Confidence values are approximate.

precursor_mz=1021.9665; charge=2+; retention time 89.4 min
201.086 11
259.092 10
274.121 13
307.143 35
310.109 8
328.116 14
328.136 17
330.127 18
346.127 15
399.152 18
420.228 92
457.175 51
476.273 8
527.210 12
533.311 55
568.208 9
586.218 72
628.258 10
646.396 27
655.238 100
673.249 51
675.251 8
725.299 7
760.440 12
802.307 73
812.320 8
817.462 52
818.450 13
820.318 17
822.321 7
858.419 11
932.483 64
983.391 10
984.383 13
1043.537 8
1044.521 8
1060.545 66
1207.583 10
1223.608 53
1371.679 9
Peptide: C(+39.99)IAEESFYQDGNLILC(+57.02)K [fair, 70%]; else none of these [speculative, 30%]
Measured neutral mass: 2041.918 Da
Assigned peaks: y2 at 307.143, y3 at 420.228, y4 at 533.311, y5 at 646.396, y6 at 760.440, y7 at 817.462, y8 at 932.483, y9 at 1060.545, y10 at 1223.608, b3 at 328.136, b4 at 457.175, b5 at 586.218, b6 at 673.249, b7 at 820.318, b5-H2O at 568.208, b6-H2O at 655.238, b7-H2O at 802.307, internal AE at 201.086, internal EE at 259.092, internal LC(+57.02) at 274.121, internal EES-H2O at 328.116, internal AEE at 330.127, internal EES at 346.127, internal ESFY at 527.210

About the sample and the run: The sample was taken from Adineta vaga. Conditions of this sample: material: whole animal soluble protein extract. The digesting enzyme was trypsin. The measurements were made on timsTOF Pro.